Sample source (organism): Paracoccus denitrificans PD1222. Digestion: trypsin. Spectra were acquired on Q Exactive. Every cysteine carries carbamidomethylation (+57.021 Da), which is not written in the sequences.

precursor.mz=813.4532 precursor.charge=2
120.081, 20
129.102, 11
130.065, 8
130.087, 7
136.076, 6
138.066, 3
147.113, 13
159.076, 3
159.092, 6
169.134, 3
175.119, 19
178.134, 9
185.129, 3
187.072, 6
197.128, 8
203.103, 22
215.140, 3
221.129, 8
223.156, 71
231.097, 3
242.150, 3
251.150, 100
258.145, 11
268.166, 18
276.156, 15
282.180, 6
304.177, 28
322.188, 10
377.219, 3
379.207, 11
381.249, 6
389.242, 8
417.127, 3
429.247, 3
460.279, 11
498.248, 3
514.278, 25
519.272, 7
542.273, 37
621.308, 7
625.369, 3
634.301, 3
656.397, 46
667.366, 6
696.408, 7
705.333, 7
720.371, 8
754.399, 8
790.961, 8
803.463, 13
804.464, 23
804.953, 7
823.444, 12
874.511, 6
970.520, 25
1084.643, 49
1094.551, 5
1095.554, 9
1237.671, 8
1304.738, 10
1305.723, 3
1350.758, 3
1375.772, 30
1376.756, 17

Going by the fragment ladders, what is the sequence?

In neutral form, the 2+ precursor at m/z 813.4532 has a mass of 1624.892 Da.

Stepping through the y ions from the C-terminus, beginning from water plus a proton (19.018):
y1 147.113: +128.095 = K
y2 276.156: +129.043 = E
y3 389.242: +113.086 = L/I
y4 460.279: +71.037 = A
y6 656.397: +196.118 = tentatively P + V, order unknown
y7 803.463: +147.066 = F
y8 874.511: +71.048 = A
y10 1084.643: +210.132 = tentatively L/I + P, order unknown
y12 1304.738: +220.095 = tentatively G + Y, order unknown
y13 1375.772: +71.034 = A
The whole peptide (MH+) lies 250.13 above the last y ion, matching tentatively H + L/I, order unknown

b ladder as read from the N-terminus, with a proton (1.007) as the base:
b2 251.150: +250.143 = tentatively H + L/I, order unknown
b3 322.188: +71.038 = A
b4 379.207: +57.019 = G
b5 542.273: +163.066 = Y
b 823.444: +281.171 = a gap that this step does not resolve
b 970.520: +147.076 = F
b 1237.671: +267.151 = a gap that this step does not resolve
b 1350.758: +113.087 = L/I
(MH+ - H2O) less the final b ion: 257.13 = tentatively A + W, or E + K, or R + T, order unknown

The steps fix [gap 250.143]AGY[gap 210.132]AF[gap 196.118]ALEK, where a mass stands for residues that they leave open. Each L may be isoleucine.

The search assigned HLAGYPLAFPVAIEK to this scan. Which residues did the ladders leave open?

250.143 = HL (calculated 250.143)
210.132 = PL (calculated 210.137)
196.118 = PV (calculated 196.121)
The whole peptide comes to 1624.898 Da, against 1624.892 measured.

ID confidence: 99%
Peak labels: 120.081 = imm. F; 129.102 = y1-H2O; 130.087 = y1-NH3; 136.076 = imm. Y; 147.113 = y1; 169.134 = int. PV-CO; 185.129 = int. LA; 197.128 = int. PV; 223.156 = a2; 242.150 = int. LAG; 251.150 = b2; 258.145 = y2-H2O; 268.166 = int. PVA; 276.156 = y2; 282.180 = int. PLA; 304.177 = b3-H2O; 322.188 = b3; 379.207 = b4; 381.249 = int. PVAI; 389.242 = y3; 429.247 = y8-NH3 2+; 460.279 = y4; 514.278 = a5; 542.273 = b5; 621.308 = b6-H2O; 625.369 = int. PLAFPV; 656.397 = y6; 803.463 = y7; 804.464 = parent-H2O 2+; 804.953 = parent-NH3 2+; 823.444 = b8; 874.511 = y8; 970.520 = b9; 1084.643 = y10; 1237.671 = b12; 1304.738 = y12; 1350.758 = b13; 1375.772 = y13